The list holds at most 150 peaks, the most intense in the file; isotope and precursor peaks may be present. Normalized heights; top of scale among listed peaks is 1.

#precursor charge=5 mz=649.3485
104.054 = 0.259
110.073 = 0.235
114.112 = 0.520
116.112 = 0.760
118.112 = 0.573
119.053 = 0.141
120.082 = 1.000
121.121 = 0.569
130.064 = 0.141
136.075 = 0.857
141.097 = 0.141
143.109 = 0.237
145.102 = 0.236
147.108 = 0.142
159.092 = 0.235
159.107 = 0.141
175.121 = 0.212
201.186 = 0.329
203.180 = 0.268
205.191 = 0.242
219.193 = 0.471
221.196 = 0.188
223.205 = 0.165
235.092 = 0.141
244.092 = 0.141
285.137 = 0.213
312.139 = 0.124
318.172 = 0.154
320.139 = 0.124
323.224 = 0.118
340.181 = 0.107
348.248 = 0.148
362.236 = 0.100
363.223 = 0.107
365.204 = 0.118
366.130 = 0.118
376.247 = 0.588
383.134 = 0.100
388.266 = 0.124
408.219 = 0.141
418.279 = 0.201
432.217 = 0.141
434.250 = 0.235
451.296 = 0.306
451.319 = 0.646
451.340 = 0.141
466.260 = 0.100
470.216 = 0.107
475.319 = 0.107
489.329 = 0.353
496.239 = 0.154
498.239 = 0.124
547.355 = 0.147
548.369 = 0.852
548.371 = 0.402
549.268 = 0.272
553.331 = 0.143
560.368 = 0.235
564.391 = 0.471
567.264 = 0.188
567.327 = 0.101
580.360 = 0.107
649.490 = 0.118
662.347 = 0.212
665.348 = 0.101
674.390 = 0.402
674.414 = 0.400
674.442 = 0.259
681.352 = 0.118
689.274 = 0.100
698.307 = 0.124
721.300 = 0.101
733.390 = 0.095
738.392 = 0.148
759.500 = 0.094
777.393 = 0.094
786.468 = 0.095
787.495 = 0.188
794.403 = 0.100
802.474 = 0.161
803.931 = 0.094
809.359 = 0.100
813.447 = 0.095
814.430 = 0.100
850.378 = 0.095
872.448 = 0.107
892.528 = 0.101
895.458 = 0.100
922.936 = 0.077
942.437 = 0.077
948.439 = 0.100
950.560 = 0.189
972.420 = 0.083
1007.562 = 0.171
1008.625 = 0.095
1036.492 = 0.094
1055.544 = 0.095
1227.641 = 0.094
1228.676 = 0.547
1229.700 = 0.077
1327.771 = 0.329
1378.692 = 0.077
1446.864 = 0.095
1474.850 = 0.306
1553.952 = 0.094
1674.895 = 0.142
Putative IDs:
1) (itraq8)-AIANLYGPLMALNHMVQQDYFPK(itraq8) - 0.90
Mods: an iTRAQ 8-plex tag on the N-terminus and an iTRAQ 8-plex tag on K23
Molecular formula: C135[13C]14H232N36[15N]2O38S2
Calculated mass: 3241.7242 Da
Mass error: -5.6 ppm
Backbone bonds with an ion: 9 of 22
From protein: Ran-GTPase activating protein 1 C-terminal domain-containing protein (RANGAP1, A0ABI8AEX2)
Organism: Felis catus
Order not fixed by the main ion series: G7-V16, Q17-F21
Fragment matches: {"136.075": "immonium Y", "116.112": "tag reporter", "451.319": "y1", "376.247": "b1", "118.112": "tag reporter", "121.121": "tag reporter", "114.112": "tag reporter", "548.371": "y2", "674.414": "b4", "489.329": "b2", "104.054": "immonium M", "110.073": "immonium H", "560.368": "b3", "950.560": "b6", "787.495": "b5", "1007.562": "b16²⁺", "348.248": "a1", "759.500": "a5"}

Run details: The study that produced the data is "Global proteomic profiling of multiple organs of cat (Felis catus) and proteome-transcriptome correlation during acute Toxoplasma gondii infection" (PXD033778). Sample source (organism): Felis catus. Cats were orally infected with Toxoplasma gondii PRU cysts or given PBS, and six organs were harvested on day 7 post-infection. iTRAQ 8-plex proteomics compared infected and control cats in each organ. Recorded for this sample: time: 7 days post-infection. Proteolysis was carried out with trypsin. Acquired on TripleTOF 5600.